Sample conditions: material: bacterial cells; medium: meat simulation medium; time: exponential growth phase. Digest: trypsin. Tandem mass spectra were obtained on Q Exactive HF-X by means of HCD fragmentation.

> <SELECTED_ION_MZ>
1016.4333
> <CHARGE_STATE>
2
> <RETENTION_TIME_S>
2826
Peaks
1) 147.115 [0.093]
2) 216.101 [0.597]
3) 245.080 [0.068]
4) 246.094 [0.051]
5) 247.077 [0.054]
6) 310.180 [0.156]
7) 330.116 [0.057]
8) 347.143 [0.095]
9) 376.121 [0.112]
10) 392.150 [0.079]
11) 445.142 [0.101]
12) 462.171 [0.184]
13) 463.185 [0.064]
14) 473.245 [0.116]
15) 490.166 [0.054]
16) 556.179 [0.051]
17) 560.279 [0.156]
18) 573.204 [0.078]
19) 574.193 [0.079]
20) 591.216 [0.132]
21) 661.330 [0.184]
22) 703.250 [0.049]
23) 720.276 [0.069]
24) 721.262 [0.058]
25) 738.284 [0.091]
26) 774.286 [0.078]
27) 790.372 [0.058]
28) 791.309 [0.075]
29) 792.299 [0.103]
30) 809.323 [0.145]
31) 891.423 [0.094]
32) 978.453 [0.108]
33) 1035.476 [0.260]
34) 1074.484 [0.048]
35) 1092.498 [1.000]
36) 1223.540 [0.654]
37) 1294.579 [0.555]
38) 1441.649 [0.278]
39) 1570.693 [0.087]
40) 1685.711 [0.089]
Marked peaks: y1 (147.115), b2 (216.101), int DE (245.080), int NM (246.094), int MD (247.077), y2 (310.180), b3-NH3 (330.116), b3 (347.143), int MDE (376.121), int DEF (392.150), b4-NH3 (445.142), b4 (462.171), int DEFA (463.185), y3 (473.245), int NMDE (490.166), y4 (560.279), b5-H2O (573.204), b5-NH3 (574.193), b5 (591.216), y5 (661.330), b6-H2O (720.276), b6-NH3 (721.262), b6 (738.284), y6 (790.372), b7-H2O (791.309), b7-NH3 (792.299), b7 (809.323), y7 (891.423), y8 (978.453), y9 (1035.476), y10-H2O (1074.484), y10 (1092.498), y11 (1223.540), y12 (1294.579), y13 (1441.649), y14 (1570.693), y15 (1685.711)
Possible identities:
  TNMDEFAMGGSTETSYYK [secure]
Modified residues: none | Molecular formula: C86H126N20O33S2 | Monoisotopic mass: 2030.8238 Da | Mass error: +13.9 ppm | Order taken from the database: T1-N2